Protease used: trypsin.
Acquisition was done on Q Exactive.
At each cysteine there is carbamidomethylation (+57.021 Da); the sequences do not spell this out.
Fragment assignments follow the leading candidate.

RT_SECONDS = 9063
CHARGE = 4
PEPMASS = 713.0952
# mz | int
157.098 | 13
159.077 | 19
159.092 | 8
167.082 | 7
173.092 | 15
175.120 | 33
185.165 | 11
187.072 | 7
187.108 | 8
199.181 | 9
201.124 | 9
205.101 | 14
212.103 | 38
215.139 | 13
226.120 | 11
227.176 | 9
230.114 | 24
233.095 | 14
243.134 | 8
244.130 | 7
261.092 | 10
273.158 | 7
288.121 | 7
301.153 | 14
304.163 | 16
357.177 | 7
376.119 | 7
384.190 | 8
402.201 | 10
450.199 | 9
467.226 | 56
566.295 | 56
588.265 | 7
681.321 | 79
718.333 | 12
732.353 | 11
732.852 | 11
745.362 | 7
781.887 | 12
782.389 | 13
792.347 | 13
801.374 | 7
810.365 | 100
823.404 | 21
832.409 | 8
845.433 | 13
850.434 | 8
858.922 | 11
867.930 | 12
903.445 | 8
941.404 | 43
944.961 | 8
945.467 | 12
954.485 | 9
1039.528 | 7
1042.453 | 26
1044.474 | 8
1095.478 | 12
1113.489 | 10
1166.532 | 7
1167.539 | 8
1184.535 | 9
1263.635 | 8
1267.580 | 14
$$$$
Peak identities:
y1+ +R 175.12
y2+ +E 304.16
y3+ +Y 467.23
y4+ +V 566.30
y5+ +D 681.32
y6+ +E 810.37
b2+ +AS 159.08
b3+ +A 230.11
b4+ +A 301.15
b5+ +T 402.20
b7+ +GE 588.27
b11+ 1039.53
b14++ +YFN 732.35
b15++ +V 781.89
b16++ +T 832.41
b17++ +A 867.93
y3-NH3+ 450.20
y6-H2O+ 792.35
b3-H2O+ 212.10
b5-H2O+ 384.19
b16-H2O++ 823.40
b17-H2O++ 858.92
a4+ 273.16
int. AT 173.09
int. GE 187.07
int. VT 201.12
int. EI-CO 215.14
int. AAT-H2O 226.12
int. EI 243.13
int. AAT 244.13
int. TGE 288.12
b14++ isotope 732.85
b15++ isotope 782.39
Putative peptide: ASAATGEIKGH[Oxidation]YFNVTAGTM[Oxidation]EDVYER - very weak
Neutral mass: 2848.352 Da